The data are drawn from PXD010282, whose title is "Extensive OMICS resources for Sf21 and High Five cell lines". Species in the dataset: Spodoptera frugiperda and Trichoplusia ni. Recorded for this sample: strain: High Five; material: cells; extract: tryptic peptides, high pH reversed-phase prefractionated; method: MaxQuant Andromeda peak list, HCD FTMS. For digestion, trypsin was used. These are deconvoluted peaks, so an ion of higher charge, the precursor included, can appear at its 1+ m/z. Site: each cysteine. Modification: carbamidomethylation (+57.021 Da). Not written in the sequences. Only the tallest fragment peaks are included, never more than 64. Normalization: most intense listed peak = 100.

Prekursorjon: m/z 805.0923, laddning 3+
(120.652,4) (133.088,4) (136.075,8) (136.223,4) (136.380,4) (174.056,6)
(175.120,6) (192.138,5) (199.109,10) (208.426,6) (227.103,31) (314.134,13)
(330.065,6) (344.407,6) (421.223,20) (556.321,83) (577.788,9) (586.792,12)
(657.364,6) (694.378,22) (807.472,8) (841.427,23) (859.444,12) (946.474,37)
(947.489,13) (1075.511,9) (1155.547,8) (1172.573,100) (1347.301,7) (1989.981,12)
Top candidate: LATETLTILDGLPESW[+15.9949]TPGQVR - toss-up
Neutral mass: 2412.255 Da
Ion assignments: 1172.573 [y_10], 556.321 [y_5], 946.474 [y_8], 227.103 [int PE], 841.427 [y_7-H2O], 421.223 [y_7-H2O^2], 314.134 [int PES], 586.792 [y_10^2], 859.444 [y_7], 199.109 [int TP], 1075.511 [y_9], 577.788 [y_10-H2O^2], 1155.547 [y_10-NH3], 657.364 [y_6], 175.120 [y_1]